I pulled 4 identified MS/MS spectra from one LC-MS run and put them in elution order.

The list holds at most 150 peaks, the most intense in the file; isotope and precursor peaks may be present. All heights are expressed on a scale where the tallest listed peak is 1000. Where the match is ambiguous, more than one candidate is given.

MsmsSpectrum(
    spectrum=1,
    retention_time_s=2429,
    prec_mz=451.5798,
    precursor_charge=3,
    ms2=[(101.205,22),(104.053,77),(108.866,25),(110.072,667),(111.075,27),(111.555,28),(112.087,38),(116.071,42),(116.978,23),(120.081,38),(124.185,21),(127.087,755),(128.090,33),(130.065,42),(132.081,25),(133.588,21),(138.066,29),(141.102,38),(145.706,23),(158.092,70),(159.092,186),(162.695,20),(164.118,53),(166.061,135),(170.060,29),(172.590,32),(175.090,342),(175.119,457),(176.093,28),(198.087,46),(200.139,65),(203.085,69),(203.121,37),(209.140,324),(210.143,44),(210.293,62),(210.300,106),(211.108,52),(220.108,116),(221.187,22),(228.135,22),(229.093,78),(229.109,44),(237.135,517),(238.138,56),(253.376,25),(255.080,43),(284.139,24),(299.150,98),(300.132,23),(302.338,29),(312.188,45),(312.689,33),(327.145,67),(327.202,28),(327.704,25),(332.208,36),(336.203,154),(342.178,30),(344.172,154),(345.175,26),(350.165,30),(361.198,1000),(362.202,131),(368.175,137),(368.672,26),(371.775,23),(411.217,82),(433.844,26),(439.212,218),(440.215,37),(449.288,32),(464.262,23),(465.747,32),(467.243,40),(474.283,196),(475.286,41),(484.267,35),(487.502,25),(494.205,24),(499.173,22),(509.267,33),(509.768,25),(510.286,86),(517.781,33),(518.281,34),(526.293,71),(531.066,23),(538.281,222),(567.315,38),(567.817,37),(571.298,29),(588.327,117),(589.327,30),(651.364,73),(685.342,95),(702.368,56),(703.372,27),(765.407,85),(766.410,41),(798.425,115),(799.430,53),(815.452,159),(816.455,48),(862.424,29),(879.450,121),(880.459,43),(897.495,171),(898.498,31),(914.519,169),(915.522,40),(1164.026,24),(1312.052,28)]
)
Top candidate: AMVHVLNNIWR [0.99]
Calculated mass: 1351.7183 Da; Precursor mass error: -0.5 ppm; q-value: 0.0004
Annotated peaks: y2 (361.198), Imm-H (110.072), int VH (237.135), y1 (175.119), a2 (175.090), int VH-CO (209.140), b5 (538.281), b4 (439.212), y3 (474.283), Imm-W (159.092), y7-NH3 (897.495), y7 (914.519), y6 (815.452), y2-NH3 (344.172), int VHV (336.203), int MVH (368.175), y2 isotope (362.202), b8 (879.450), y4 (588.327), b4²⁺ (220.108), y6-NH3 (798.425), y5-NH3 (685.342), a5 (510.286), b7 (765.407), a4 (411.217), int NN (229.093), Imm-M (104.053), b6 (651.364), y8²⁺ (526.293), y1-NH3 (158.092), b2 (203.085), int LN-CO (200.139), y5 (702.368), int VH isotope (238.138), y6-NH3 isotope (799.430), y6 isotope (816.455), int VH-CO isotope (210.143), b8 isotope (880.459), y3 isotope (475.286), b7 isotope (766.410), y7 isotope (915.522), int MVHV (467.243), Imm-R-NH3 (112.087), y9-NH3²⁺ (567.315), y9-NH3²⁺ isotope (567.817), b4 isotope (440.215), y8-NH3²⁺ isotope (518.281), y8-NH3²⁺ (517.781), int VHVL (449.288), y2-NH3²⁺ (172.590), y7-NH3 isotope (898.498), y4 isotope (589.327), int LNN (342.178), y4-NH3 (571.298), b8-NH3 (862.424), int VLN (327.202), a2 isotope (176.093), y5 isotope (703.372), Imm-H isotope (111.075), y2-NH3 isotope (345.175), b3-H2O (284.139), int HVLN (464.262), int LN (228.135)

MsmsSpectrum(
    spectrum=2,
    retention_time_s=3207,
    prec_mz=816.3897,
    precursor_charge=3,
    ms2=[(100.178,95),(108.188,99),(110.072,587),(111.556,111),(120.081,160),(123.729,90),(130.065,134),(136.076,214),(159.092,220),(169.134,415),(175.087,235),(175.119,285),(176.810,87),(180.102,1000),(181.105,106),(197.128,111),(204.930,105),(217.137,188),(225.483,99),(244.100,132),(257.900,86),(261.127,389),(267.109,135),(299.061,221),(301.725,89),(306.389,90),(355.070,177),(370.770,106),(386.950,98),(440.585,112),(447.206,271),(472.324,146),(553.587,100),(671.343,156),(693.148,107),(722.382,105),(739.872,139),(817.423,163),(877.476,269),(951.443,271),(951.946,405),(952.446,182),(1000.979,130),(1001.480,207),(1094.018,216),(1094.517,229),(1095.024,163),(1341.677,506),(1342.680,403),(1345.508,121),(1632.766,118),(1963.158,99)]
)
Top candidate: IM[+15.9949]WVMYEHPETHFEELALR [0.90]
Calculated mass: 2446.1450 Da; Precursor mass error: +0.9 ppm; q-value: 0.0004
Annotated peaks: Imm-H (110.072), y11 (1341.677), y15²⁺ isotope (951.946), y11 isotope (1342.680), b2 (261.127), y1 (175.119), b3 (447.206), y15²⁺ (951.443), y7 (877.476), y17²⁺ isotope (1094.517), Imm-W (159.092), y17²⁺ (1094.018), Imm-Y (136.076), y16²⁺ isotope (1001.480), y15²⁺ 2nd isotope (952.446), y17²⁺ 2nd isotope (1095.024), Imm-F (120.081), y11²⁺ (671.343), y4 (472.324), y12²⁺ (739.872), int EH (267.109), y16²⁺ (1000.979), b2-CH4SO (197.128)

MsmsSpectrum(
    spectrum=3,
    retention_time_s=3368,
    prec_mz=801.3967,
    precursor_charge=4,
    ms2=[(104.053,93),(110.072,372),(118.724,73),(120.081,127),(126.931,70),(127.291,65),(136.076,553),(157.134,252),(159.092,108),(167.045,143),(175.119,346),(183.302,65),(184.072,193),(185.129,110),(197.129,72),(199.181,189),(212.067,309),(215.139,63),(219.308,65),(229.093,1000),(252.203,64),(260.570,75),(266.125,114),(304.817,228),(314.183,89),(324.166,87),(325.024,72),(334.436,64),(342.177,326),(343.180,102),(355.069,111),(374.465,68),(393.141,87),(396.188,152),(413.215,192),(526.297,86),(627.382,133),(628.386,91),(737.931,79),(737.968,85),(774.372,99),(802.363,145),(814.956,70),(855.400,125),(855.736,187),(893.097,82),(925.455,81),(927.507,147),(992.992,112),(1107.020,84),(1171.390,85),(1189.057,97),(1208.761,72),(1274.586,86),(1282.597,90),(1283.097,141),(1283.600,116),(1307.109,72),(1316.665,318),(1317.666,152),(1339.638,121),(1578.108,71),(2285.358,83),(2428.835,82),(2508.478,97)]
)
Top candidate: NNIAIITSYNDMLSAHQPYEHYPEIIR [0.90]
Calculated mass: 3201.5553 Da; Precursor mass error: +0.7 ppm; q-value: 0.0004
Annotated peaks: b2 (229.093), Imm-Y (136.076), Imm-H (110.072), y1 (175.119), b3 (342.177), y10 (1316.665), b2-NH3 (212.067), int IA-CO (157.134), b4 (413.215), y21³⁺ isotope (855.736), b4-NH3 (396.188), y10 isotope (1317.666), y7 (927.507), y21²⁺ isotope (1283.097), y5 (627.382), y21³⁺ (855.400), y21²⁺ 2nd isotope (1283.600), int HQ (266.125), int IA (185.129), b3 isotope (343.180), Imm-M (104.053), y5 isotope (628.386), y21²⁺ (1282.597), a3 (314.183), b3-H2O (324.166), int YND (393.141), b5 (526.297), y18²⁺ (1107.020), y22³⁺ (893.097), int IT-H2O (197.129), int IT (215.139)

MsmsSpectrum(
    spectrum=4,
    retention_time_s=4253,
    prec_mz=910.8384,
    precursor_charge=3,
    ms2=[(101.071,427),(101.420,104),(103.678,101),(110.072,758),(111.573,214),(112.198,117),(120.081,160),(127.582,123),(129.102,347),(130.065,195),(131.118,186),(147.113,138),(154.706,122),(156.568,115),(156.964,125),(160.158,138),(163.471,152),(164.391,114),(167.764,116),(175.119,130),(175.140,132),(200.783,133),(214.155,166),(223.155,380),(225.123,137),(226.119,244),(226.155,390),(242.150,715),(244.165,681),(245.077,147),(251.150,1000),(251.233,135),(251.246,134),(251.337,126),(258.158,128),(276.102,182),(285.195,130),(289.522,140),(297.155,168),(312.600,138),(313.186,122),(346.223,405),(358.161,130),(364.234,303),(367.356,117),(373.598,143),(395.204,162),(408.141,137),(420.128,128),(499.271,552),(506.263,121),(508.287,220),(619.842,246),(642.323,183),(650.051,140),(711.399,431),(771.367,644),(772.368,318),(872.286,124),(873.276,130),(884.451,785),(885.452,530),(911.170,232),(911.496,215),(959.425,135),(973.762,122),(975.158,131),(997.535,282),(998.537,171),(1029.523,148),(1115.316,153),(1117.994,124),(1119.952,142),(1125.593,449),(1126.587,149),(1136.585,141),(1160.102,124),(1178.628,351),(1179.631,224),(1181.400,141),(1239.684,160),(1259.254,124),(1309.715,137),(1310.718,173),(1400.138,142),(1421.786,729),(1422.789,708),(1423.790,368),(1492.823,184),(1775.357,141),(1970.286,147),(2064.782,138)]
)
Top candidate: HLIYDEILQLAPAGAFNLHGSLLPK [0.90]
Calculated mass: 2729.4905 Da; Precursor mass error: +1.1 ppm; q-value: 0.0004
Annotated peaks: b2 (251.150), b7 (884.451), Imm-H (110.072), y14 (1421.786), int LQ (242.150), y14 isotope (1422.789), y2 (244.165), b6 (771.367), b8²⁺ (499.271), b7 isotope (885.452), b9 (1125.593), y14²⁺ (711.399), Imm-Q (101.071), b3-H2O (346.223), y2-H2O (226.155), a2 (223.155), y14 2nd isotope (1423.790), b22-H2O²⁺ (1178.628), y1-H2O (129.102), b6 isotope (772.368), b3 (364.234), b8 (997.535), b10²⁺ (619.842), int PAG (226.119), y15 (1492.823), b5 (642.323), b11 isotope (1310.718), b8 isotope (998.537), int APAG (297.155), int LQ-CO (214.155), int LHGS (395.204), Imm-F (120.081), b9 isotope (1126.587), int DE (245.077), y1 (147.113), int YDE (408.141), b11 (1309.715), int DEI (358.161), int QLA (313.186)

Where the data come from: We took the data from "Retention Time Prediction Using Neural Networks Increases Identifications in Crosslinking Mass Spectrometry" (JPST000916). Species: Escherichia coli. Sample details: strain: K-12 BW25113; material: cell lysate (soluble high molecular weight proteome); treatment: crosslinked with disuccinimidyl suberate; extract: SEC fractions pooled, SCX and hSAX fractionation; fraction: SCX 18, hSAX 10. Digestion enzyme: trypsin. The experiment used Q Exactive as its mass spectrometer.